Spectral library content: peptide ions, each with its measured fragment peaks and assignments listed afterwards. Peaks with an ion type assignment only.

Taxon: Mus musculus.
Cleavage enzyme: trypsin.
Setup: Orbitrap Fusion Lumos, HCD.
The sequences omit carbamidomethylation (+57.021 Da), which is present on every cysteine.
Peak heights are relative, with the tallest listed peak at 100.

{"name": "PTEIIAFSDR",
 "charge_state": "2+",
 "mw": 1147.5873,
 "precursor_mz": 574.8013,
 "peaks": {"120.080": [12, "immonium F"], "171.112": [39, "a2"], "175.118": [32, "y1"], "181.097": [24, "b2-H2O"], "199.107": [34, "b2"], "215.138": [9, "int(EI-CO)"], "231.097": [8, "int(TE)"], "243.133": [4, "int(EI)"], "310.140": [34, "b3-H2O"], "328.150": [54, "b3"], "344.181": [7, "int(TEI)"], "377.179": [10, "y3"], "413.239": [17, "a4"], "441.235": [34, "b4"], "507.223": [5, "y4-NH3"], "524.247": [28, "y4"], "554.317": [4, "b5"], "595.284": [79, "y5"], "708.368": [100, "y6"], "821.453": [55, "y7"], "932.484": [7, "y8-H2O"], "950.495": [73, "y8"], "1051.543": [61, "y9"]}}
Est. probability: 99%